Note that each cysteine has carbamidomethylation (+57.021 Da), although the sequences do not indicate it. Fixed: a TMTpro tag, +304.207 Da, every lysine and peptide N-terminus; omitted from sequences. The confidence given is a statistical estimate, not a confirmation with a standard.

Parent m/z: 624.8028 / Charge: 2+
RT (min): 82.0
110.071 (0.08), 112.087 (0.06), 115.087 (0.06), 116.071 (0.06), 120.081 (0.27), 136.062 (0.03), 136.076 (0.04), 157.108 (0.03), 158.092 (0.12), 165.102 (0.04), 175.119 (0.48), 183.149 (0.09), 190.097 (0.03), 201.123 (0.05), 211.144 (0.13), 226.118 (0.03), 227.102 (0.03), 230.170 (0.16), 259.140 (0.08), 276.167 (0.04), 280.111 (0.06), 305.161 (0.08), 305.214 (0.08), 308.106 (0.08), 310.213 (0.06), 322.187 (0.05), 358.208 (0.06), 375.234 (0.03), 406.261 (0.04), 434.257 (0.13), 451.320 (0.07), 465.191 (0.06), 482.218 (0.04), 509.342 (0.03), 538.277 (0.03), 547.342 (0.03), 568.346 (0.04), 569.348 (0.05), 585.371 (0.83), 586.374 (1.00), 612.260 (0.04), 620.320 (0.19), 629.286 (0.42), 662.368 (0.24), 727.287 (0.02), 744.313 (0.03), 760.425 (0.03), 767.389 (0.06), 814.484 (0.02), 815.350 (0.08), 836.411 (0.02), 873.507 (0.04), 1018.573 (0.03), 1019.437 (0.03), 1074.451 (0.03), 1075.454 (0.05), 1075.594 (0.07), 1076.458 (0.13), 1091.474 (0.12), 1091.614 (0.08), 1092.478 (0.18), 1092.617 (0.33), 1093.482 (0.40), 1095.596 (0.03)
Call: EADFCFR (near certain, 99%)
PTMs: only the fixed ones | Formula: C49[13C]7H82N12[15N]2O16S | Mass error: -1.5 ppm | Explained intensity: 31% | Bond coverage: 6 of 6 | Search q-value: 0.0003 | Source protein: Vacuolar protein sorting-associated protein 18 homolog (VPS18, Q9P253) | Species: Homo sapiens | Order not shown by the fragments: none
Annotated peaks: 112.087 (immonium R-17); 120.081 (immonium F); 157.108 (y1-18); 158.092 (y1-17); 175.119 (y1); 305.161 (y2-17); 305.214 (intact tag); 322.187 (y2); 406.261 (a1); 434.257 (b1); 465.191 (y3-17); 482.218 (y3); 612.260 (y4-17); 620.320 (b3); 629.286 (y4); 727.287 (y5-17); 744.313 (y5); 767.389 (b4); 815.350 (y6)

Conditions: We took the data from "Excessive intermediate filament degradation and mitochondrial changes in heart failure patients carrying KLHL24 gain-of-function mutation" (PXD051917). The sample is from Homo sapiens. Digest: trypsin. Data were collected with HCD fragmentation on Orbitrap Exploris 480.